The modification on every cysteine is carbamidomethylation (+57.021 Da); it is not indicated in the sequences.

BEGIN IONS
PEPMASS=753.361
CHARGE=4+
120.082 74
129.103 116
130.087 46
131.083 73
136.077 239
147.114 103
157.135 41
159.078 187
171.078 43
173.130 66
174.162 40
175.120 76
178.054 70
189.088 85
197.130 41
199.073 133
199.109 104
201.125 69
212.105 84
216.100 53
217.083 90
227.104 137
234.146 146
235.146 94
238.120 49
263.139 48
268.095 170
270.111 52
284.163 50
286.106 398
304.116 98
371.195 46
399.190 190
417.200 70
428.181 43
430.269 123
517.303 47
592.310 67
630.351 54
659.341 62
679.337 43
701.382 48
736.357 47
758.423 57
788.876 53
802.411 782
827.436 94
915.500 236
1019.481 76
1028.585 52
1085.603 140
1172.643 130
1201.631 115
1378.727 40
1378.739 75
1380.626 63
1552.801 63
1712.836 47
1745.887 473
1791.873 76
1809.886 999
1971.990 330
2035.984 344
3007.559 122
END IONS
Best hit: DTSLLASATDPEPCSSPHRPQM[+15.9949]VSPVSK, probable
Formula: C125H204N36O46S2 | Calculated monoisotopic mass: 3009.4172 Da | Matched intensity: 50% | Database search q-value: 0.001 | Organism: Homo sapiens | Order taken from the database: D1-T2, L5-D10, P11-E12, P17-V23, P25-V26
Ions assigned: y16 at 1809.886 | y16-CH4SO at 1745.887 | b3-H2O at 286.106 | y18 at 2035.984 | y18-CH4SO at 1971.990 | b4-H2O at 399.190 | y2 at 234.146 | b2-H2O at 199.073 | y4 at 430.269 | y1-H2O at 129.103 | y1 at 147.114 | b3 at 304.116 | b2 at 217.083 | a2 at 189.088 | y16-H2O at 1791.873 | b4 at 417.200 | y14 at 1552.801 | int VSP at 284.163 | y15 at 1712.836 | y5 at 517.303 | int SPVS at 371.195 | y1-NH3 at 130.087 | y18+++ at 679.337 | y12 at 1378.727

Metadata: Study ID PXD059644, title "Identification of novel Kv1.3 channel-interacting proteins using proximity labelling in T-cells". Sample from Homo sapiens. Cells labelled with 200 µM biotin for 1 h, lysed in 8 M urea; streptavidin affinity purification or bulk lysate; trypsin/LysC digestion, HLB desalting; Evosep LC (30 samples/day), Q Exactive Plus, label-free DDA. For digestion, trypsin was used. Multiply charged fragments may be listed at their singly charged m/z, since the data were charge-deconvoluted.